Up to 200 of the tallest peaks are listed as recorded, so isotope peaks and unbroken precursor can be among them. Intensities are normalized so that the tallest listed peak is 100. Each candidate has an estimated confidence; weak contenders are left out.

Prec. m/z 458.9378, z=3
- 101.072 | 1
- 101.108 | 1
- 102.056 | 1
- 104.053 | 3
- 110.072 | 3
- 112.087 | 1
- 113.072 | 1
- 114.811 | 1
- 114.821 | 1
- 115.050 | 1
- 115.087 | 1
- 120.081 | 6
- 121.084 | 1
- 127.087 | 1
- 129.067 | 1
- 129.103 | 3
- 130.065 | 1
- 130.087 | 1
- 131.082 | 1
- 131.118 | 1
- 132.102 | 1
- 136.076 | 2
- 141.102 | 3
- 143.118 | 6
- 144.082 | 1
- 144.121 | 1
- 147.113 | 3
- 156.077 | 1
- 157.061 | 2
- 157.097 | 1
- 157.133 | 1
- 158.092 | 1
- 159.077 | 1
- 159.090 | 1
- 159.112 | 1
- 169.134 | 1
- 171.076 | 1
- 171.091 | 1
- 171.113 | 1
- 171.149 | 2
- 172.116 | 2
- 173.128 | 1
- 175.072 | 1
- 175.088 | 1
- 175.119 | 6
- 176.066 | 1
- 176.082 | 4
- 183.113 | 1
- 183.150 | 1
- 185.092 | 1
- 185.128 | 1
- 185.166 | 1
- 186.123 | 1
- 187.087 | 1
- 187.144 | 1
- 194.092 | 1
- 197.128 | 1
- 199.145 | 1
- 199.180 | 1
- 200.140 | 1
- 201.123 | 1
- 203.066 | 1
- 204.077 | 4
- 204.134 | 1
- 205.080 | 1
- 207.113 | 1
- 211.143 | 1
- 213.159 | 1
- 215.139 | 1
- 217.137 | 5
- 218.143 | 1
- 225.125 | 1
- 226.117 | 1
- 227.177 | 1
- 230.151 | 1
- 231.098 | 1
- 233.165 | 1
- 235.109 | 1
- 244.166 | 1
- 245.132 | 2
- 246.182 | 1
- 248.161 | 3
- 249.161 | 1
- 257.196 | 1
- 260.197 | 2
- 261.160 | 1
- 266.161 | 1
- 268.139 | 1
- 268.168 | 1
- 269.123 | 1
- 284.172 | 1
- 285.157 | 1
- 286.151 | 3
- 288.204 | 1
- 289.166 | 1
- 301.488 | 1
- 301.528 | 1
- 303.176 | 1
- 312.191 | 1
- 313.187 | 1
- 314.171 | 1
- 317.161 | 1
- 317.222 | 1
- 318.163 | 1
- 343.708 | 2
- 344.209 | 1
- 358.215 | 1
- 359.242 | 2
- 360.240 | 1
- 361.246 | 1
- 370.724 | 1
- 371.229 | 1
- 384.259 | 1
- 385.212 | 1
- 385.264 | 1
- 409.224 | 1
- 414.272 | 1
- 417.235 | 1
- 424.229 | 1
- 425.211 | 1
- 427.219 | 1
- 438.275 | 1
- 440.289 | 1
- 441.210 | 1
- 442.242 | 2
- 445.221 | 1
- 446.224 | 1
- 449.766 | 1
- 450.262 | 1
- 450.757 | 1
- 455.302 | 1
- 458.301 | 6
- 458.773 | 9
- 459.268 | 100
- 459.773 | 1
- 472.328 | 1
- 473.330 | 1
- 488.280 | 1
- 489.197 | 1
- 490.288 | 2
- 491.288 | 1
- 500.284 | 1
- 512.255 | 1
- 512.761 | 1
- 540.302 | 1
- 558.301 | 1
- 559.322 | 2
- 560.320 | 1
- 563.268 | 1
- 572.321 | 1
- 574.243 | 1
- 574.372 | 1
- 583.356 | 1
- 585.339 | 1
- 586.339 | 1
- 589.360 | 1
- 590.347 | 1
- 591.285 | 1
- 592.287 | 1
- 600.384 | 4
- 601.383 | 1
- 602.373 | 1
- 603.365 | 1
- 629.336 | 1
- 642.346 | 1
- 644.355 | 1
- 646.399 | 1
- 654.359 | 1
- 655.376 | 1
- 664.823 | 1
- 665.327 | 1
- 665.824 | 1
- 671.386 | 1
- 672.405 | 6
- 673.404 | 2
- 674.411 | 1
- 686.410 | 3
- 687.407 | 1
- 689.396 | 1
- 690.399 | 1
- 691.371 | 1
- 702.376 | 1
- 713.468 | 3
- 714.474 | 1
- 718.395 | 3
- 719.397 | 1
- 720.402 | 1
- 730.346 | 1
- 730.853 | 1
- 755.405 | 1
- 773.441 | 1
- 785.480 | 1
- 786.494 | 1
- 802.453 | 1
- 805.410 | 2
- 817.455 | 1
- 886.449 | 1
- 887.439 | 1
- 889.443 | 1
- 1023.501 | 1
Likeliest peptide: K(+57.02)VVAFSPVTELK
Certainty: 65%
Lower-ranked matches: (+57.02)-KVVAFSPVTELK, 25%
Same sequence; the site is what is uncertain.
Measured neutral mass: 1373.792 Da
Peak annotations (first sequence): imm. K 101.108, imm. E 102.056, imm. F 120.081, imm. F isotope 121.084, y1-H2O+ 129.103, y1-NH3+ 130.087, y1+ 147.113, a2+ 257.196, y2+ 260.197, b2-NH3+ 268.168, y6++ 343.708, y6++ isotope 344.209, y3-H2O+ 371.229, b3+ 384.259, b3+ isotope 385.264, b4-NH3+ 438.275, b4+ 455.302, y4+ 490.288, y4+ isotope 491.288, a5+ 574.372, b5-NH3+ 585.339, b5-NH3+ isotope 586.339, y5+ 589.360, b5+ 602.373, b6-H2O+ 671.386, y6+ 686.410, b6+ 689.396, b6+ isotope 690.399, y7+ 773.441

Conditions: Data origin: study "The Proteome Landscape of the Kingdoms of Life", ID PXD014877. The sample: organism: Gallus gallus; fraction: high-pH fraction 7. Protein cleavage by trypsin. Instrument used: Q Exactive. Fragmentation used: HCD.